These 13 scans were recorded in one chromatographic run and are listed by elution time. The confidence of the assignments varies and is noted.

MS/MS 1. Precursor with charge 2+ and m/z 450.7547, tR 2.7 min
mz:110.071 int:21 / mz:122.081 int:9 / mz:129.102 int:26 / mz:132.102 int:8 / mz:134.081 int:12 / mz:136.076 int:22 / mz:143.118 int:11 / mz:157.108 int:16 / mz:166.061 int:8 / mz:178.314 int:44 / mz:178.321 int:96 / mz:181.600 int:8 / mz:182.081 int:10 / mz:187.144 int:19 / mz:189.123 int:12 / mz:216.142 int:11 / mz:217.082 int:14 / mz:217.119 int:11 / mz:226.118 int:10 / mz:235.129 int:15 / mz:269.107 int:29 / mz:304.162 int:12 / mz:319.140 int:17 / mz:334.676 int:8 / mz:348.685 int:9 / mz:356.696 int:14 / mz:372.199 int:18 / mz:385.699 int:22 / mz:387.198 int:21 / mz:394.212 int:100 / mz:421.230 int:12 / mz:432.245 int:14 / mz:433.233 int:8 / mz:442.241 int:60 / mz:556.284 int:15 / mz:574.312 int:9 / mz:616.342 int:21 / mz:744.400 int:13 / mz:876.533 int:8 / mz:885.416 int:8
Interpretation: RQSPSRGL
Probability: 99%
Other candidates: -
Elemental formula: C36H65N15O12
From protein: Immunoglobulin heavy variable 6-1 (IGHV6-1, A0A0B4J1U7)
Organism: Homo sapiens
Identified fragments: y1 (132.102) | y2 (189.123) | y6 (616.342) | y7 (744.400) | b3 (372.199) | b4^2+ (235.129) | b5 (556.284) | b6^2+ (356.696) | precursor-17^2+ (442.241)

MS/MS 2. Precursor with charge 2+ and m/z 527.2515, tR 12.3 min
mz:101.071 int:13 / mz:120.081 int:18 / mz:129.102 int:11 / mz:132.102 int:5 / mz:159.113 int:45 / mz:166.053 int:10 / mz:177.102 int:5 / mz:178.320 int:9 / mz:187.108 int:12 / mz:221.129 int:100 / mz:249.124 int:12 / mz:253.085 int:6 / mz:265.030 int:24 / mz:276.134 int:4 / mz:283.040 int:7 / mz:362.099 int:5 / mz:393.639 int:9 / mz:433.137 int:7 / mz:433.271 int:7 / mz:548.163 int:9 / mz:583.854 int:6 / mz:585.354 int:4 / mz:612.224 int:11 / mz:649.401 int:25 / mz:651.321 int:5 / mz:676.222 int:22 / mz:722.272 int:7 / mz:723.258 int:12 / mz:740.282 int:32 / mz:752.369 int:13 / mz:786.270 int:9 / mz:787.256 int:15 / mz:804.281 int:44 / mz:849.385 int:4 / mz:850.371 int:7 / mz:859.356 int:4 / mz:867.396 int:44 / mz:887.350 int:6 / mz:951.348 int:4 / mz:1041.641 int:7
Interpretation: SVDTSRNQF
Probability: 90%
Other candidates: -
Elemental formula: C43H68N14O17
From protein: Immunoglobulin delta heavy chain (P0DOX3)
Organism: Homo sapiens
Identified fragments: y5 (651.321) | y6 (752.369) | y7 (867.396) | b2 (187.108) | y2-18 (276.134) | y7-18 (849.385) | y7-17 (850.371) | a2 (159.113) | imm Q (101.071) | imm F (120.081)

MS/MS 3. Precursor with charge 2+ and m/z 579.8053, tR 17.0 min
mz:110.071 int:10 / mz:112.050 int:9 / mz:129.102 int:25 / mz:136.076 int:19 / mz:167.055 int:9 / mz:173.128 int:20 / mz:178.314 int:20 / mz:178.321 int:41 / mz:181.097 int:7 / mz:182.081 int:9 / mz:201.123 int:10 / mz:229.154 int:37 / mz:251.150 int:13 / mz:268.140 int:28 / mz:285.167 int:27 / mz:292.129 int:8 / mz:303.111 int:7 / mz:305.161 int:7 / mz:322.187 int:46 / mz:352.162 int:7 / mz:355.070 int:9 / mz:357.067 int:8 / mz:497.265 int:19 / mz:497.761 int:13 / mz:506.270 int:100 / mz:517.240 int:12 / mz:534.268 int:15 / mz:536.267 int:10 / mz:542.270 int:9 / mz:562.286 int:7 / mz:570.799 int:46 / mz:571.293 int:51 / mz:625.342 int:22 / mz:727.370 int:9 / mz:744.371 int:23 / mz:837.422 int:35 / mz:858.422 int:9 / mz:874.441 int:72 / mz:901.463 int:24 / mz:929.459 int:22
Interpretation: QRPSGVPDRF
Probability: 85%
Other candidates: something unlisted, probability 15%
Elemental formula: C50H79N17O15
Identified fragments: y2 (322.187) | y4 (534.268) | y8 (874.441) | b2 (285.167) | b6 (625.342) | b8 (837.422) | b9^2+ (497.265) | y2-17 (305.161) | y4-17 (517.240) | b2-17 (268.140) | precursor-18^2+ (570.799) | precursor-17^2+ (571.293)

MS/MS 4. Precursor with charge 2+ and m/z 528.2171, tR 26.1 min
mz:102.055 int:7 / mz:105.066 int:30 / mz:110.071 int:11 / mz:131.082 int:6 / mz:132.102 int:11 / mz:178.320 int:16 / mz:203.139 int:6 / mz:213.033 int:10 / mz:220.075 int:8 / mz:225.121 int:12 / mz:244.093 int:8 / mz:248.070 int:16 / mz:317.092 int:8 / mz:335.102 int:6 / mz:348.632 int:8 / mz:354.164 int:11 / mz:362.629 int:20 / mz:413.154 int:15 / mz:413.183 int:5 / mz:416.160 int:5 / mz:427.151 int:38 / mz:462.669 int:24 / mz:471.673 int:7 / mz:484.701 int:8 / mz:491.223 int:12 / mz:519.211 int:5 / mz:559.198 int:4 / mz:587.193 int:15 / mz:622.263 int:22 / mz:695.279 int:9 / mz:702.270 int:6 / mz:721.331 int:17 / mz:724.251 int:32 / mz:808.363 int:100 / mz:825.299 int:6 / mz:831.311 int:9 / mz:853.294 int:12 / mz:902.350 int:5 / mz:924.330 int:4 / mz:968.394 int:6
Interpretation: SC(+57.02)SVMHEAL with a sodium ion in place of a proton (+21.982 Da); the site is not settled
Probability: 90%
Other candidates: -
Identified fragments: y1 (132.102) | y2 (203.139) | y3 (354.164) | y4 (491.223) | y5 (622.263) | y6 (721.331) | y7 (808.363) | y8 (968.394) | y8^2+ (484.701) | b2 (248.070) | b3 (335.102) | b6 (702.270) | b7 (853.294) | b7^2+ (427.151) | b8 (924.330) | b8^2+ (462.669) | b3-18 (317.092) | b4-18 (416.160) | a2 (220.075) | a7 (825.299) | precursor-18^2+ (519.211) | imm H (110.071)

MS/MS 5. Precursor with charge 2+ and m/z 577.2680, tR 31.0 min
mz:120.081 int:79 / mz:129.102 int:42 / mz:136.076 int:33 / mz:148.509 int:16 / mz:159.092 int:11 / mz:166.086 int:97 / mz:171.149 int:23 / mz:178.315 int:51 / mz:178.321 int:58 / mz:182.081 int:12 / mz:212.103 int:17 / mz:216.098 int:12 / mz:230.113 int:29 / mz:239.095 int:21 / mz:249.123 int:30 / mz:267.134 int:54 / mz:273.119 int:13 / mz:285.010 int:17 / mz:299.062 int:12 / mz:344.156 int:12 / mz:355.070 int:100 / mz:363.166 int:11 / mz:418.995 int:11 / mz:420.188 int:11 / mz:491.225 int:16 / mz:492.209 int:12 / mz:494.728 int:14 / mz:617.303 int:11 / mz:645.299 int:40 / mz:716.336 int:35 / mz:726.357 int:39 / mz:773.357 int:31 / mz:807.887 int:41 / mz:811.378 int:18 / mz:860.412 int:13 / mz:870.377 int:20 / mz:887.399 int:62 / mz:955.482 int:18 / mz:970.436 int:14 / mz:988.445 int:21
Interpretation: KSNWEAGNTF
Probability: 99%
Other candidates: -
Elemental formula: C51H72N14O17
Identified fragments: y1 (166.086) | y2 (267.134) | b5 (645.299) | b6 (716.336) | b7 (773.357) | b8 (887.399) | b9 (988.445) | b9^2+ (494.728) | y2-18 (249.123) | y3-18 (363.166) | y4-18 (420.188) | y5-18 (491.225) | y5-17 (492.209) | b8-17 (870.377) | b9-18 (970.436) | a5 (617.303) | int(NT) (216.098) | int(GNT) (273.119) | int(AGNT) (344.156) | imm F (120.081) | imm W (159.092)

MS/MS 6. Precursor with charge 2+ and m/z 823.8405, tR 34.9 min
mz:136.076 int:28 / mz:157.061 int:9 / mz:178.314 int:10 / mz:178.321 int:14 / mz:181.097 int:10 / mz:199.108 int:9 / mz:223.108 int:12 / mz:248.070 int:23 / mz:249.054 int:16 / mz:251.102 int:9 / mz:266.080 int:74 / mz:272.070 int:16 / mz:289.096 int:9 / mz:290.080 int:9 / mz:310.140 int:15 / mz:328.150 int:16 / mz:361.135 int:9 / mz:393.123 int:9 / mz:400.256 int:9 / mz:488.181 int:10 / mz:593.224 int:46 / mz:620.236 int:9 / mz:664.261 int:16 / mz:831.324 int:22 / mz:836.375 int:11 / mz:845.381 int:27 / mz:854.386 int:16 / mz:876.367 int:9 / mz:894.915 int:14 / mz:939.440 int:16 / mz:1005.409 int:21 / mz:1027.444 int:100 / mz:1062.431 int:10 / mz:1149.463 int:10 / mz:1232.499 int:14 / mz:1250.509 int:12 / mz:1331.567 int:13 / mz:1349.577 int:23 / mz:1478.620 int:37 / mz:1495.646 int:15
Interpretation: SGDTC(+57.02)VPVGQC(+57.02)GC(+57.02)LH
Probability: 60%
Other candidates: something unlisted, probability 40%
Identified fragments: y7 (831.324) | y9 (1027.444) | b4 (361.135) | b6 (620.236)

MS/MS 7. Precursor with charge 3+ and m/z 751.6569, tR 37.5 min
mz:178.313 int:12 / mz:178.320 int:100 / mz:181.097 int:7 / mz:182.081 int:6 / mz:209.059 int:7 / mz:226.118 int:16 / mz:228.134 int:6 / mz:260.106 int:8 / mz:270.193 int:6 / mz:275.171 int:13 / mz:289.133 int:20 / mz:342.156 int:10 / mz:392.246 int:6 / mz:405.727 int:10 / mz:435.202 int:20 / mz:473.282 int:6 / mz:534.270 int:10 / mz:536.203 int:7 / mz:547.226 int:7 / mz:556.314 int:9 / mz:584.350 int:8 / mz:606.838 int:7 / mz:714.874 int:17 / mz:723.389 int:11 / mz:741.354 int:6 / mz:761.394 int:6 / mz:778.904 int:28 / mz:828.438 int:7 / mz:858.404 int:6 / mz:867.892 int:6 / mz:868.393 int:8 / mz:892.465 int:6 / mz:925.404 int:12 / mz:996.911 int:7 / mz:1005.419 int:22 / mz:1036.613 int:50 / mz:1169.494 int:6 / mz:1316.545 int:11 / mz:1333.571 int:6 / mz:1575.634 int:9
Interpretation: GSVC(+57.02)DDNWGEKEDQVVC(+57.02)KQ
Probability: 90%
Other candidates: -
Elemental formula: C91H141N27O36S2
From protein: CD5 antigen-like (CD5L, O43866)
Organism: Homo sapiens
Identified fragments: y2 (275.171) | y3 (435.202) | y4 (534.270) | y6 (761.394) | y14^2+ (867.892) | y15^2+ (925.404) | y16^2+ (1005.419) | y16-17^2+ (996.911) | b3-18 (226.118) | y14^2+ M+1 (868.393)

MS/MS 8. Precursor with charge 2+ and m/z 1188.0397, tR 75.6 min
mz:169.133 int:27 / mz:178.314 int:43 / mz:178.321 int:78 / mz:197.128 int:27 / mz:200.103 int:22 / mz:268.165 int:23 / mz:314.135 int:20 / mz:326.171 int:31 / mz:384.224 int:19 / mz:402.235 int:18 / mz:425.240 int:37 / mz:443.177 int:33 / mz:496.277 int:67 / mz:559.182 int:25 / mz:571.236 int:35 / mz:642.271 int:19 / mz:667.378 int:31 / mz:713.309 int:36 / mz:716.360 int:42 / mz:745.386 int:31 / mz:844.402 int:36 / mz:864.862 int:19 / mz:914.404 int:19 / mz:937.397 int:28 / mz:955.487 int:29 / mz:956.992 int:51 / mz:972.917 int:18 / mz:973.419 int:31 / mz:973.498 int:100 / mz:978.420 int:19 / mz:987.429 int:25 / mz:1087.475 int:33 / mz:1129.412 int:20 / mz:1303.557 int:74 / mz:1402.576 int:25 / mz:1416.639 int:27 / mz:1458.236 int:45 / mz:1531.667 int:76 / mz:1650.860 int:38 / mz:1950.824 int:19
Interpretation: LDPVAGYKEPAC(+57.02)DDPDTEQAAL
Probability: 90%
Other candidates: -
Elemental formula: C101H155N25O39S
From protein: Alpha-2-HS-glycoprotein (AHSG, P12763)
Organism: Bos taurus
Identified fragments: y4 (402.235) | y8 (844.402) | y13 (1402.576) | y18 (1950.824) | b3 (326.171) | b4 (425.240) | b5 (496.277) | b7 (716.360) | b9 (973.498) | b13 (1416.639) | b14 (1531.667) | b18^2+ (987.429) | y4-18 (384.224) | b9-18 (955.487) | b18-18^2+ (978.420) | int(PV-28) (169.133) | int(PV) (197.128) | int(QA) (200.103) | int(PVA) (268.165) | int(PDT) (314.135) | int(PDTE) (443.177) | int(PAC(+57.02)DD) (559.182) | int(PDTEQ) (571.236) | int(PDTEQA) (642.271)

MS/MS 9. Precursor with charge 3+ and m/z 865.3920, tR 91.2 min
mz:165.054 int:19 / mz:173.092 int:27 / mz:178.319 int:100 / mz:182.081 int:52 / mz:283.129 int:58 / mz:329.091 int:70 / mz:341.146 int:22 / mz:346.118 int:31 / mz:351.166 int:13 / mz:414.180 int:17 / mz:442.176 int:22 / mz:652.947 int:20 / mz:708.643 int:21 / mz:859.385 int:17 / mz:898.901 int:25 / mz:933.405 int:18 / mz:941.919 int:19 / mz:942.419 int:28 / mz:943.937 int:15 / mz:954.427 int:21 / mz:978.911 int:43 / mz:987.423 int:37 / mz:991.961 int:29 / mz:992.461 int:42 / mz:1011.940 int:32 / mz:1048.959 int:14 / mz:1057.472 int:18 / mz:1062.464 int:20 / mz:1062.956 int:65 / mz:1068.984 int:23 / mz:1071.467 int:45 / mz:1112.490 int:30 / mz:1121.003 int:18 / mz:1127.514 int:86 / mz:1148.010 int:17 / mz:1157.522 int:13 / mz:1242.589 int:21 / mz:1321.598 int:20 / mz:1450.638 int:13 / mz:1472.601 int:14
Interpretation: no peptide assigned

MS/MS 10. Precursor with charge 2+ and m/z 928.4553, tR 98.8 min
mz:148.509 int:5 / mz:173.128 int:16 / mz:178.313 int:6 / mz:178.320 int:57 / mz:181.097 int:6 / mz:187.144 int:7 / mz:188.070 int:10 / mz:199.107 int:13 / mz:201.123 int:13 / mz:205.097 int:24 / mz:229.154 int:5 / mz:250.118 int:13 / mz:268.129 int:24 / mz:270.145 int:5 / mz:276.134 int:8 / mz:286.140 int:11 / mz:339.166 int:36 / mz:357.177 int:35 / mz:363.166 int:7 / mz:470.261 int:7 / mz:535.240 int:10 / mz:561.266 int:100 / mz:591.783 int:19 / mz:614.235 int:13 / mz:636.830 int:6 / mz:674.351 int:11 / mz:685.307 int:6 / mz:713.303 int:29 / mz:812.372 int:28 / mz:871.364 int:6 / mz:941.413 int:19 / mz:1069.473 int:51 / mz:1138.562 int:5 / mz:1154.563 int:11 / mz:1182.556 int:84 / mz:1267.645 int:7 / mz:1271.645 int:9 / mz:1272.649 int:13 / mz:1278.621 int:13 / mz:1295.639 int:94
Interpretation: TTC(+57.02)NHVVEQLLPTSAW
Probability: 99%
Other candidates: -
Elemental formula: C81H126N22O26S
From protein: IgGFc-binding protein (FCGBP, Q9Y6R7)
Organism: Homo sapiens
Identified fragments: y1 (205.097) | y2 (276.134) | y3 (363.166) | y5 (561.266) | y6 (674.351) | b5 (614.235) | b6 (713.303) | b7 (812.372) | b8 (941.413) | b9 (1069.473) | b9^2+ (535.240) | b10 (1182.556) | b10^2+ (591.783) | b11 (1295.639) | b11-17 (1278.621) | a6 (685.307) | a10 (1154.563) | a11 (1267.645) | int(PT-18) (181.097) | int(PT) (199.107) | int(PTS-18) (268.129) | int(PTS) (286.140) | int(VEQ-18) (339.166) | int(VEQ) (357.177) | int(VEQL) (470.261)

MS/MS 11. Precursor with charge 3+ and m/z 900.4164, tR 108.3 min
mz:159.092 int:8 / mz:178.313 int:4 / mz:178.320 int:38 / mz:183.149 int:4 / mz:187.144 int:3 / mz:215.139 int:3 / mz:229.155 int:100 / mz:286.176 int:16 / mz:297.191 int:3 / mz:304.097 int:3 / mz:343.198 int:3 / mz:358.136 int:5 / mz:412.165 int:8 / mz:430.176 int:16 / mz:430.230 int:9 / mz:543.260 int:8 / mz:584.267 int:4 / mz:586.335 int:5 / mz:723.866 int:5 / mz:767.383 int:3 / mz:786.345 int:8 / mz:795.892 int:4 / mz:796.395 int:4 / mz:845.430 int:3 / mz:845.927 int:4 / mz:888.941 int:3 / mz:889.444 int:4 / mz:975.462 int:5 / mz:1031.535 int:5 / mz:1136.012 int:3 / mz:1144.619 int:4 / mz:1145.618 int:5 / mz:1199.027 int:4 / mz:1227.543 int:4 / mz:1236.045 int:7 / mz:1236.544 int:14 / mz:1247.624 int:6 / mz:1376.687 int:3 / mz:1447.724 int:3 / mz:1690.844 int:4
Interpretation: WGTKIKDAMICAGASGVSSCMGDSGGPL
Probability: 90%
Other candidates: -
Elemental formula: C112H183N31O38S4
From protein: Chymotrypsinogen A (P00766)
Organism: Bos taurus
Identified fragments: y2 (229.155) | y3 (286.176) | y4 (343.198) | y5 (430.230) | b5 (586.335) | b9 (1031.535) | b10 (1144.619) | b11 (1247.624) | b14^2+ (723.866) | b15^2+ (767.383) | b16^2+ (795.892) | b17^2+ (845.430) | b18^2+ (888.941) | b26^2+ (1236.045) | y7-18 (584.267) | b25-17^2+ (1199.027) | b26-17^2+ (1227.543) | int(MGD) (304.097) | imm W (159.092) | b16^2+ M+1 (796.395) | b17^2+ M+1 (845.927) | b18^2+ M+1 (889.444) | b10 M+1 (1145.618) | b26^2+ M+1 (1236.544)

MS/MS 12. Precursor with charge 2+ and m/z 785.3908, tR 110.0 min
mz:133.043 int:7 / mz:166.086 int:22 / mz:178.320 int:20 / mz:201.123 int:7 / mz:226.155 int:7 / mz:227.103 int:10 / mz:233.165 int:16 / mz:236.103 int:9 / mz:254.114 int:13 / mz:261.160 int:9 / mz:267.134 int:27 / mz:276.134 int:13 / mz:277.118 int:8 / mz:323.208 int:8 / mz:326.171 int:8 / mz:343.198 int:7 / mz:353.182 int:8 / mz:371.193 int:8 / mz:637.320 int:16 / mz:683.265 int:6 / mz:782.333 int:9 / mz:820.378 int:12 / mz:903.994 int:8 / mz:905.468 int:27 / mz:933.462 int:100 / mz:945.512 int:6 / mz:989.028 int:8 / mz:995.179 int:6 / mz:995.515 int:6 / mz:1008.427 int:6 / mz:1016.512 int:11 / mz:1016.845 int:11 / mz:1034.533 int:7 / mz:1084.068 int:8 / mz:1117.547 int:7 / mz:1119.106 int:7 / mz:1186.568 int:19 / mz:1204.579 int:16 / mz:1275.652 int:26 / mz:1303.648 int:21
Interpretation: GC(+57.02)LARDFLPSSVTF
Probability: 90%
Other candidates: -
Elemental formula: C70H108N18O21S
Identified fragments: y1 (166.086) | y2 (267.134) | y6 (637.320) | b7 (820.378) | b8 (933.462) | b10 (1117.547) | b11 (1204.579) | b12 (1303.648) | b11-18 (1186.568) | a8 (905.468) | a12 (1275.652) | int(VT) (201.123) | int(FL-28) (233.165) | int(FL) (261.160) | int(PSSV) (371.193) | imm C(cam) (133.043)

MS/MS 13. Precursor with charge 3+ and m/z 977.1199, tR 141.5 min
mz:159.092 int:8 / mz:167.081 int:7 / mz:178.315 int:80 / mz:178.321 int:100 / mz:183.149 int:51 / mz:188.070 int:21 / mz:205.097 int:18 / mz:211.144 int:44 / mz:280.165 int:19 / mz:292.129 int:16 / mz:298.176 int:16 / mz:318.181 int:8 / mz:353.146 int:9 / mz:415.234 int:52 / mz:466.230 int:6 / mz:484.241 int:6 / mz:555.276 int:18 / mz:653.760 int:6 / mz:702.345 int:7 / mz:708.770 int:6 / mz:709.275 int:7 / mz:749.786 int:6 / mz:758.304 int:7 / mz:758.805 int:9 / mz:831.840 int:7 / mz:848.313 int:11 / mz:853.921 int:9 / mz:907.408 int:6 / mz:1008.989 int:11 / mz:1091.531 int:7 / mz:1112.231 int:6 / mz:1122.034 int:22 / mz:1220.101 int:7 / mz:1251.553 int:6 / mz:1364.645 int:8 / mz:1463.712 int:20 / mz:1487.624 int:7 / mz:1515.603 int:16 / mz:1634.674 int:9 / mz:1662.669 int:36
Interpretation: C(+57.02)GNMDRNPNNDQVFPN(+0.98)GTLAPSIPIW isolated at M+1
Probability: 90%
Other candidates: -
Elemental formula: C126H190N36O41S2
From protein: IgGFc-binding protein (FCGBP, Q9Y6R7)
Organism: Homo sapiens
Identified fragments: y1 (205.097) | y2 (318.181) | y3 (415.234) | b7 (848.313) | b12^2+ (708.770) | b13 (1515.603) | b13^2+ (758.304) | b14 (1662.669) | b14^2+ (831.840) | b13-17^2+ (749.786) | a14 (1634.674) | int(PSI-18) (280.165) | int(PSI) (298.176) | int(PN(+0.98)GTL) (484.241) | int(PN(+0.98)GTLA) (555.276) | imm W (159.092) | b12^2+ M+1 (709.275) | b13^2+ M+1 (758.805)

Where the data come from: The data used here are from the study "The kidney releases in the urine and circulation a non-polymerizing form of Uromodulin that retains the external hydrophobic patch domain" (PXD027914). Sample organism: Homo sapiens. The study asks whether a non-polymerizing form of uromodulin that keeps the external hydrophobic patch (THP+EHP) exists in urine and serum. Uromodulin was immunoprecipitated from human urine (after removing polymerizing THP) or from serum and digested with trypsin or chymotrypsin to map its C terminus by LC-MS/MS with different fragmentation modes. The sample: method: Orbitrap Fusion Lumos, chymotrypsin digest, EThcD. For digestion, chymotrypsin was used. Fragmentation was carried out by HCD.